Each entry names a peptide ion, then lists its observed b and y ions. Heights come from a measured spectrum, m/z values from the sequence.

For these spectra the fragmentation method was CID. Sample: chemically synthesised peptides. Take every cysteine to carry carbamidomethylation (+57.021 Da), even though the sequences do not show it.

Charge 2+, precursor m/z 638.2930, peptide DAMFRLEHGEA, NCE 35
187.071 <36> b2
219.098 <12> y2
276.119 <18> y3
311.144 <7> b5(2+)
318.112 <19> b3
328.156 <6> y6(2+)
406.206 <9> y7(2+)
413.178 <176> y4
432.208 <10> b7(2+)
465.180 <14> b4
479.741 <41> y8(2+)
500.737 <430> b8(2+)
529.248 <446> b9(2+)
542.221 <34> y5
545.261 <123> y9(2+)
580.779 <593> y10(2+)
593.769 <1000> b10(2+)
621.281 <127> b5
655.305 <53> y6
734.365 <81> b6
811.406 <58> y7
863.408 <430> b7
958.474 <84> y8
1000.467 <209> b8
1057.488 <50> b9
1089.515 <47> y9
1186.531 <1> b10

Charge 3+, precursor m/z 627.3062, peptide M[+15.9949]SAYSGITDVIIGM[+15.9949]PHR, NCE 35
175.119 <1> y1
205.119 <5> y3(2+)
235.075 <135> b2
306.112 <97> b3
307.147 <30> y5(2+)
312.178 <21> y2
363.689 <53> y6(2+)
409.231 <195> y3
420.231 <50> y7(2+)
469.175 <66> b4
527.279 <37> y9(2+)
556.207 <184> b5
556.266 <184> y4
577.803 <164> y10(2+)
613.229 <514> b6
613.287 <514> y5
634.345 <34> y11(2+)
662.856 <195> y12(2+)
706.372 <548> y13(2+)
726.313 <354> b7
726.372 <354> y6
787.903 <1000> y14(2+)
823.422 <515> y15(2+)
827.360 <126> b8
839.456 <212> y7
853.400 <70> b16(2+)
866.938 <206> y16(2+)
938.524 <28> y8
942.387 <83> b9
1041.456 <108> b10
1053.551 <20> y9
1154.540 <62> b11
1154.599 <62> y10
1267.624 <8> b12
1267.683 <8> y11
1324.645 <3> b13
1324.704 <3> y12
1471.681 <3> b14

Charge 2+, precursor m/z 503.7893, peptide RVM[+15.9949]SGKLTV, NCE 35
219.134 <336> y2
256.177 <34> b2
259.171 <1> y5(2+)
274.136 <2> b5(2+)
332.218 <50> y3
338.184 <43> b6(2+)
376.205 <13> y7(2+)
394.726 <571> b7(2+)
403.212 <102> b3
425.739 <43> y8(2+)
445.250 <1000> b8(2+)
460.313 <14> y4
490.244 <53> b4
517.334 <9> y5
547.266 <142> b5
604.366 <19> y6
675.361 <523> b6
751.402 <8> y7
788.445 <575> b7
850.470 <14> y8
889.492 <6> b8

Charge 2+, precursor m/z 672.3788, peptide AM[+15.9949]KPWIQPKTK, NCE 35
219.080 <55> b2
248.160 <40> y2
301.187 <2> y5(2+)
347.175 <45> b3
357.729 <3> y6(2+)
372.199 <4> b6(2+)
376.255 <10> y3
436.228 <5> b7(2+)
444.228 <7> b4
450.769 <2> y7(2+)
473.308 <245> y4
499.295 <33> y8(2+)
548.802 <15> b9(2+)
563.343 <300> y9(2+)
599.326 <283> b10(2+)
601.367 <75> y5
630.307 <35> b5
636.860 <42> y10(2+)
714.451 <51> y6
743.391 <82> b6
871.449 <172> b7
900.530 <47> y7
968.502 <7> b8
997.583 <1000> y8
1096.597 <45> b9
1125.678 <82> y9
1197.645 <35> b10

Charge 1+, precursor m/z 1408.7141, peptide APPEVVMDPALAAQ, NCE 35
395.193 <6> b4
473.272 <13> y5
494.261 <83> b5
570.325 <239> y6
593.329 <73> b6
685.352 <44> y7
724.370 <99> b7
816.392 <53> y8
839.397 <519> b8
915.460 <50> y9
936.450 <183> b9
1007.487 <151> b10
1014.529 <271> y10
1120.571 <560> b11
1191.608 <835> b12
1240.624 <104> y12
1262.645 <1000> b13
1337.677 <51> y13